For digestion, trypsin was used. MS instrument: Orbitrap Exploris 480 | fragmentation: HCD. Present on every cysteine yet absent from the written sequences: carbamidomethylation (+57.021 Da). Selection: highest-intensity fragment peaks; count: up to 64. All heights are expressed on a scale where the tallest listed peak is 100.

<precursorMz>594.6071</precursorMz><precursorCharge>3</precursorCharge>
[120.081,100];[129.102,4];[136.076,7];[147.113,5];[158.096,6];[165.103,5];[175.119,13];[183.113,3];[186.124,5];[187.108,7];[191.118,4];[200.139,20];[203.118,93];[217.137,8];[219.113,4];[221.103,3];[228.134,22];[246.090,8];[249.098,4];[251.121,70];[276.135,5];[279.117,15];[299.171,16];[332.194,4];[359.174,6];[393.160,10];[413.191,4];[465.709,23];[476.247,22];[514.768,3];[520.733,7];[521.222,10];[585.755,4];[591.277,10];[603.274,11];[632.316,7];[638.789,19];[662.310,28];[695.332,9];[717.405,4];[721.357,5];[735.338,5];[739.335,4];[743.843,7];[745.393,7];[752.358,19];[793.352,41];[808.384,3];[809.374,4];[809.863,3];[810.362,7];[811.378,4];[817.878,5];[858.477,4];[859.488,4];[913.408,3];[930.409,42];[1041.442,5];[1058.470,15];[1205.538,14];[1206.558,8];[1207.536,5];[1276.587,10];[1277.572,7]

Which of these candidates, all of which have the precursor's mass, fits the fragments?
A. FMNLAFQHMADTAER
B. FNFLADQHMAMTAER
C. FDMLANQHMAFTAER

The answer is FMNLAFQHMADTAER, option A. b and y ions matched to peaks: 17 for A, 4 for B and 3 for C.

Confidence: very strong
Assigned peaks: 120.081 -> imm F; 175.119 -> y1; 191.118 -> internal AF-CO; 200.139 -> internal NL-CO; 219.113 -> internal AF; 228.134 -> internal NL; 246.090 -> internal MN; 251.121 -> a2; 276.135 -> internal FQ; 279.117 -> b2; 299.171 -> internal NLA; 359.174 -> internal MNL; 393.160 -> b3; 413.191 -> internal FQH; 465.709 -> y8^2; 476.247 -> y4; 520.733 -> y9-H2O^2; 521.222 -> y9-NH3^2; 591.277 -> y5; 603.274 -> y10^2; 638.789 -> y11^2; 662.310 -> y6; 695.332 -> y12^2; 743.843 -> y13-NH3^2; 752.358 -> y13^2; 793.352 -> y7; 817.878 -> y14^2; 930.409 -> y8; 1041.442 -> y9-NH3; 1058.470 -> y9; 1205.538 -> y10; 1276.587 -> y11
Likely interfering peptide: RAEFQIIISPEYQGK/3 at m/z 593.65, with 147.113 -> y1; 332.194 -> y3; 632.316 -> b5; 721.357 -> y6; 808.384 -> y7